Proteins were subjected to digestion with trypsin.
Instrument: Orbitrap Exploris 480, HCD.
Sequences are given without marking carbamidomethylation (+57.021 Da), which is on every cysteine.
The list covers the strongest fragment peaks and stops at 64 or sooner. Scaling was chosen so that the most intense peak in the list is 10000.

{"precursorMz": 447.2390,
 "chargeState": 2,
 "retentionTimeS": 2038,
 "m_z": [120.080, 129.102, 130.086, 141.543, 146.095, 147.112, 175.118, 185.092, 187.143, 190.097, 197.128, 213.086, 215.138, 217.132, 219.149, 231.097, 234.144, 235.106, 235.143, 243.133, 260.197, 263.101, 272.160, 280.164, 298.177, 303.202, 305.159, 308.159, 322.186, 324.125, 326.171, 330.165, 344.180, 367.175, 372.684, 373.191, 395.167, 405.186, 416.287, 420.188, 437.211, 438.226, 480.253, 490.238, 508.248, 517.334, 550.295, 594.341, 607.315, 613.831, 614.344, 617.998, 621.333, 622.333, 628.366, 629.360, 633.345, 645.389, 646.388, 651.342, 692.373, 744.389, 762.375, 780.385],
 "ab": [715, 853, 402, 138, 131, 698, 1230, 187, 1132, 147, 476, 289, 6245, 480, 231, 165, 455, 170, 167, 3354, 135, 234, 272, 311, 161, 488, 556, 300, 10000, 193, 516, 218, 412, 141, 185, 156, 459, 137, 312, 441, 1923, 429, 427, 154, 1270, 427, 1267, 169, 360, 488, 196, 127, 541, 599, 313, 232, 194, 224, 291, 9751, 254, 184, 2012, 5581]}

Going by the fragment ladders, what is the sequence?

Neutral mass 892.463 Da (precursor m/z 447.2390, 2+).

Reading from the C-terminal end, the y series starts at water plus a proton (19.018):
y1 175.118: +156.100 = R
y2 322.186: +147.068 = F
y3 437.211: +115.025 = D
y4 550.295: +113.084 = L/I
y5 651.342: +101.047 = T
y6 780.385: +129.043 = E
Taking the last y ion from MH+ leaves 113.09 = L/I

b fragments, read from the N-terminus, starting with one proton (1.007):
b2 243.133: +242.126 = a gap consistent with E + L/I, or K + N
b3 344.180: +101.047 = T

We match the spectrum to IETIDFR, calculated mass 892.465 Da. Telling L from I takes more than these masses.

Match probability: 99%
Peak identities: 120.080 [immonium F] | 175.118 [y1] | 213.086 [internal ET-H2O] | 215.138 [a2] | 231.097 [internal ET] | 235.106 [internal DF-CO] | 243.133 [b2] | 263.101 [internal DF] | 305.159 [y2-NH3] | 322.186 [y2] | 330.165 [internal TID] | 344.180 [b3] | 420.188 [y3-NH3] | 437.211 [y3] | 550.295 [y4] | 651.342 [y5] | 762.375 [y6-H2O] | 780.385 [y6]